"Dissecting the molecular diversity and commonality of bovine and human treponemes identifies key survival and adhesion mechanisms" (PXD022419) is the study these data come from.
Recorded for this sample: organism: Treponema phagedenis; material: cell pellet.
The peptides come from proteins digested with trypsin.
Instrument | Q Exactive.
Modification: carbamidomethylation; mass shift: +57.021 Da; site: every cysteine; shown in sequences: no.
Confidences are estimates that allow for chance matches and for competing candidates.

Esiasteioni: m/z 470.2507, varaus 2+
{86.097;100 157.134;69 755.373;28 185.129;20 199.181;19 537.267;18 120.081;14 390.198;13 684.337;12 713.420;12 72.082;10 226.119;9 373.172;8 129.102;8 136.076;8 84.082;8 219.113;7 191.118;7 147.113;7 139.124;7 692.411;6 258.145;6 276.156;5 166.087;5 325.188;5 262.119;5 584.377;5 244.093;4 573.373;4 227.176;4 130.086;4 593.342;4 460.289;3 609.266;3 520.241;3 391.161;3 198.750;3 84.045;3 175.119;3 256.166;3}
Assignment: AIAFFNEK - 99%
Modified residues: none
Theoretical neutral mass: 938.4862 Da
Error: +0.7 ppm
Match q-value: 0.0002
Source protein: Probable dual-specificity RNA methyltransferase RlmN (rlmN, A0A0B7GXB7)
Residues: 250-257
What each peak is:
86.097,immonium L/I
157.134,a(2)
755.373,y(6)
185.129,b(2)
537.267,y(4)
120.081,immonium F
390.198,y(3)
684.337,y(5)
373.172,y(3)-17
129.102,y(1)-18
84.082,immonium K-17
219.113,int AF
191.118,int AF-28
147.113,y(1)
258.145,y(2)-18
276.156,y(2)
262.119,int FN
244.093,int NE
130.086,y(1)-17
520.241,y(4)-17
391.161,int FNE
84.045,immonium E-18
256.166,b(3)